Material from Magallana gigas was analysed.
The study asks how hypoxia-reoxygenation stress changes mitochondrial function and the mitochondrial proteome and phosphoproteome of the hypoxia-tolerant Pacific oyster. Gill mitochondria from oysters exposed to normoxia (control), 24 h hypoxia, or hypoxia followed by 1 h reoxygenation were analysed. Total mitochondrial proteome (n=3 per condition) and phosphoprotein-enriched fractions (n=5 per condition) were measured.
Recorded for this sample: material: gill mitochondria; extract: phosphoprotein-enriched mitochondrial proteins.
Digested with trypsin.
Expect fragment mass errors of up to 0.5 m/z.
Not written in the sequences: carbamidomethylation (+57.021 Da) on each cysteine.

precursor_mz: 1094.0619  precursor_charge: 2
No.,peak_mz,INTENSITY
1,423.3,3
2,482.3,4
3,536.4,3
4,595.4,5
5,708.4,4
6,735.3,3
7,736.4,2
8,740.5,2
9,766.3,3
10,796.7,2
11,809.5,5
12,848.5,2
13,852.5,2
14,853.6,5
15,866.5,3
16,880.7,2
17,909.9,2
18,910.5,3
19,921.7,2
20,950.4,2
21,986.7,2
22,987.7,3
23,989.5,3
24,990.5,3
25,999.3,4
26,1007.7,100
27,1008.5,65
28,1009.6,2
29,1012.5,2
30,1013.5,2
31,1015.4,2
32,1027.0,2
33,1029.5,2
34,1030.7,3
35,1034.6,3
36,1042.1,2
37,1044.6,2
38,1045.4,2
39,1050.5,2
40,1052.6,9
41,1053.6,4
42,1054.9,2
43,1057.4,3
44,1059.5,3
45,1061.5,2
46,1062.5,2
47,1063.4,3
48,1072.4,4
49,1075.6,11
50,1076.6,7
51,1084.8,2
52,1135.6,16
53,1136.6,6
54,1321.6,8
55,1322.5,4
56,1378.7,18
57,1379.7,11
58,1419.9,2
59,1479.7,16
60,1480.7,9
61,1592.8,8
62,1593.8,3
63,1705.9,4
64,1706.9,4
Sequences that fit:
1) GDPVIIITGWKPGSGSTNTMR 99%
Matched intensity: 36%
Bonds covered: 7 of 20
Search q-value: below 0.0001
Precursor neutral mass: 2186.109 Da
Order taken from the database: G1-I5, K11-S14, G15-R21
Peak assignments: 766.3 (y7) | 1135.6 (y11) | 1321.6 (y12) | 1378.7 (y13) | 1479.7 (y14) | 1592.8 (y15) | 1705.9 (y16) | 482.3 (b5) | 595.4 (b6) | 708.4 (b7) | 809.5 (b8) | 866.5 (b9) | 1052.6 (b10) | 989.5 (y10-H2O) | 990.5 (y10-NH3) | 848.5 (b9-H2O) | 1034.6 (b10-H2O) | 1053.6 (b10 isotope) | 1136.6 (y11 isotope) | 1322.5 (y12 isotope) | 1379.7 (y13 isotope) | 1480.7 (y14 isotope) | 1593.8 (y15 isotope) | 1706.9 (y16 isotope)